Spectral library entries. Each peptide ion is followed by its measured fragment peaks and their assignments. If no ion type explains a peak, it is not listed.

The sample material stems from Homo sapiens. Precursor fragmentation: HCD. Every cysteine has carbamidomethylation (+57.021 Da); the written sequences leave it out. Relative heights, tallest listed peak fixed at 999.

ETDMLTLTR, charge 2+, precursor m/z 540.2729
175.119[92] y1
203.102[88] a2
213.086[65] b2-H2O
215.138[35] internal-LT
219.079[41] internal-DM-CO
231.097[46] b2
247.075[45] internal-DM
259.139[41] y2-NH3
276.166[147] y2
328.113[213] b3-H2O
346.124[84] b3
348.122[12] internal-TDM
372.223[11] y3-NH3
389.250[228] y3
459.153[124] b4-H2O
472.288[22] y4-H2O
490.297[999] y4
572.238[26] b5-H2O
585.372[64] y5-H2O
603.381[687] y5
673.284[35] b6-H2O
734.421[221] y6
831.437[11] y7-H2O
849.448[390] y7
950.498[22] y8
Match probability: 0.99